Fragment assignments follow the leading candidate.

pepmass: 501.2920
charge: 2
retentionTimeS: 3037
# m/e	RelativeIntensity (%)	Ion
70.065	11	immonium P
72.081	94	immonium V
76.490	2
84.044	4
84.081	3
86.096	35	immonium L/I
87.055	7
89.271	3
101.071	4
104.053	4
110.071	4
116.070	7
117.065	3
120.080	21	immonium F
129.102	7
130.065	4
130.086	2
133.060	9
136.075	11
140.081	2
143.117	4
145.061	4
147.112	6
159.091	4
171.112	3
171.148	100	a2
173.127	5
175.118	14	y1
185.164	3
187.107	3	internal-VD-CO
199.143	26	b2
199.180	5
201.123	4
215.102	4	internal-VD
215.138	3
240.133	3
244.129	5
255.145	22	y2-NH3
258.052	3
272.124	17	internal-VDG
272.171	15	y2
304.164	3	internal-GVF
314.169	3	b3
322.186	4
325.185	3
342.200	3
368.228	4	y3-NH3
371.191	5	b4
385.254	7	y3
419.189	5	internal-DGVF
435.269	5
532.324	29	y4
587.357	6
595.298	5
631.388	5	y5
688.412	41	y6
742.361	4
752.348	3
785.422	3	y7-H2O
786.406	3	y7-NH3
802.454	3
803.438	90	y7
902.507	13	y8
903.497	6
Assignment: VVDGVFLPR - confident
PTMs: none; Calculated monoisotopic mass: 1000.5706 Da; Error: -1.1 ppm; Cleavages seen: 8 of 8; Measured neutral mass: 1000.569 Da; Specificity: one end was not made by the enzyme; Order not shown by the fragments: none

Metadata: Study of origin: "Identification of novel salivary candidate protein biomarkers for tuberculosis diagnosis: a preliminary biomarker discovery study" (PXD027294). Organism: Homo sapiens. Conditions of this sample: material: saliva. Protease: trypsin. Fragmentation was carried out by HCD, with Q Exactive as the instrument.